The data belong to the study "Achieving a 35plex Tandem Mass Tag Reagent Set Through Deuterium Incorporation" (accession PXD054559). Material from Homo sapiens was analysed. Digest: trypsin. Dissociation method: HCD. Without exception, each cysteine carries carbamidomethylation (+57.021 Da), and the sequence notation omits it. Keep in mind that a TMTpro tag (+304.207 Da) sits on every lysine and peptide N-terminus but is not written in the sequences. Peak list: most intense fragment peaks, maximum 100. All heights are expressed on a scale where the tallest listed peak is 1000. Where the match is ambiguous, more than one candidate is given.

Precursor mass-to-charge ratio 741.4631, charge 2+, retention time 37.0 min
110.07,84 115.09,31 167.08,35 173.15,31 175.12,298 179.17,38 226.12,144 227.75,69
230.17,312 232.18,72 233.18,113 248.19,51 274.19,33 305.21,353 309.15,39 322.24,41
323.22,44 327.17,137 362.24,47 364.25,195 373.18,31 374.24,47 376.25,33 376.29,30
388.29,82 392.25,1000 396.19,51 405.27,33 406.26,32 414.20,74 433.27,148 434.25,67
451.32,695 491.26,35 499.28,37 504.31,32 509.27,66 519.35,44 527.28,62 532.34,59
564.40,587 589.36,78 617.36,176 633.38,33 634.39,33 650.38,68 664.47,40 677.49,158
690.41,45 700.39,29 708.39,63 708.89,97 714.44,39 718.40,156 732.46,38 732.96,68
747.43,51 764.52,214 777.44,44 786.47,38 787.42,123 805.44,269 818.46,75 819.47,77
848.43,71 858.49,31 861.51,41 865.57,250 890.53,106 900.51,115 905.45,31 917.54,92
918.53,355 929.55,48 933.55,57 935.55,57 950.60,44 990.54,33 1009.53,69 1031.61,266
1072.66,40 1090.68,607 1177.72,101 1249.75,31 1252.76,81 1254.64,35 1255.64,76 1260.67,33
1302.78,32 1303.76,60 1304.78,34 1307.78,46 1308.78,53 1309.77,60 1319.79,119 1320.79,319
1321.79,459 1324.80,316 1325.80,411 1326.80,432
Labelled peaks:
mz,ion
451.32,y_1 +K
564.40,y_2 +L
677.49,y_3 +I
764.52,y_4 +S
865.57,y_5 +T
1090.68,y_7 +PQ
392.25,b_1 +S
617.36,b_3 +PQ
718.40,b_4 +T
805.44,b_5 +S
918.53,b_6 +I
1031.61,b_7 +L
1072.66,y_7-H2O
700.39,b_4-H2O
787.42,b_5-H2O
900.51,b_6-H2O
364.25,a_1
589.36,a_3
690.41,a_4
777.44,a_5
890.53,a_6
732.46,precursor-H2O++
732.96,precursor-NH3++
226.12,internal PQ
309.15,internal PQT-H2O
327.17,internal PQT
414.20,internal PQTS
527.28,internal PQTSI
305.21,whole tag
Suggested sequence: SPQTSILK
Reliability: very high
PTMs: only the fixed ones
Molecular formula: C54[13C]14H118N12[15N]4O19
Calculated monoisotopic mass: 1480.9110 Da
Bond coverage: 6 of 7
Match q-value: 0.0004
Neutral mass: 1480.912 Da
Order not fixed by the main ion series: P2-Q3